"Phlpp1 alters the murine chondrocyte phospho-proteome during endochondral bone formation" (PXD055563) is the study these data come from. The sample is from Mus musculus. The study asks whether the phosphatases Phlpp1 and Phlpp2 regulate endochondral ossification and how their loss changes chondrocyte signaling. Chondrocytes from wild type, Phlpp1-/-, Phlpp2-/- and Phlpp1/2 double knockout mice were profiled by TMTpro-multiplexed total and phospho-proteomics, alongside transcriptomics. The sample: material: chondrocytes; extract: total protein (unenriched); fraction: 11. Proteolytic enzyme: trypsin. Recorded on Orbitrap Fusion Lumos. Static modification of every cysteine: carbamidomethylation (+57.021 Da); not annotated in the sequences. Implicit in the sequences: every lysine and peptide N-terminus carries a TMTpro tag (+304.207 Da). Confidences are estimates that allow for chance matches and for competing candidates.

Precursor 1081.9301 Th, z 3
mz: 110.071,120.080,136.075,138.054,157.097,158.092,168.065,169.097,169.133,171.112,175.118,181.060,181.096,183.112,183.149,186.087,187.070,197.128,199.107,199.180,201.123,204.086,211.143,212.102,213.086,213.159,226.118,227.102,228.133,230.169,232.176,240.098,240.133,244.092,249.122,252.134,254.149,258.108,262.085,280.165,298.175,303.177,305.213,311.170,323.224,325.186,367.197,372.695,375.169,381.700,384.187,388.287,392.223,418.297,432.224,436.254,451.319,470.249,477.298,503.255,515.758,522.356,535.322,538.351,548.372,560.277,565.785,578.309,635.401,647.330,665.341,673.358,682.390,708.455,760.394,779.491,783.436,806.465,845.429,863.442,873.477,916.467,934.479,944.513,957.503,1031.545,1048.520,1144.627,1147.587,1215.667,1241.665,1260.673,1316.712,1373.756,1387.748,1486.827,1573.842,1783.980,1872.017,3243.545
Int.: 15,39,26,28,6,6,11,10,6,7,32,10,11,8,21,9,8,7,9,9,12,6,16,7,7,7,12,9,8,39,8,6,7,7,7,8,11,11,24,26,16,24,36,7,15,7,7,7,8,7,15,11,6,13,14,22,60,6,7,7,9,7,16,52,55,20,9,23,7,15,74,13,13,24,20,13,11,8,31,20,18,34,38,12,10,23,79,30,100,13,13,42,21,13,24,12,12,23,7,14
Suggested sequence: SGESPTANVLLSPLSVATALSALSLGAEQR
Estimated probability: 0.99
Elemental formula: C134[13C]7H240N36[15N]2O48
Backbone bonds with an ion: 25 of 29
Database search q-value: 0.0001
Source protein: Pigment epithelium-derived factor (SERPINF1, Q95121)
Protein's organism: Bos taurus
Peak assignments: 158.09: y1-NH3, 171.11: int(VA), 175.12: y1, 181.10: int(PT-H2O), 183.11: int(LS-H2O), 183.15: int(PL-CO), 186.09: int(AN), 187.07: int(GE), 199.11: int(PT), 201.12: int(LS), 211.14: int(PL), 213.16: int(VL), 240.10: int(EQ-H2O), 252.13: y4²⁺, 258.11: int(EQ), 280.17: int(LSP-H2O), 298.18: int(LSP), 303.18: y2, 305.21: whole tag, 384.19: int(PTAN), 432.22: y3, 503.26: y4, 560.28: y5, 578.31: b3, 647.33: b4-H2O, 665.34: b4, 673.36: y6, 760.39: y7, 845.43: b6-H2O, 863.44: b6, 873.48: y8, 916.47: b7-H2O, 934.48: b7, 944.51: y9, 1031.55: y10, 1048.52: b8, 1144.63: y11, 1147.59: b9, 1215.67: y12, 1260.67: b10, 1316.71: y13, 1373.76: b11, 1387.75: y14, 1486.83: y15, 1573.84: y16, 1783.98: y18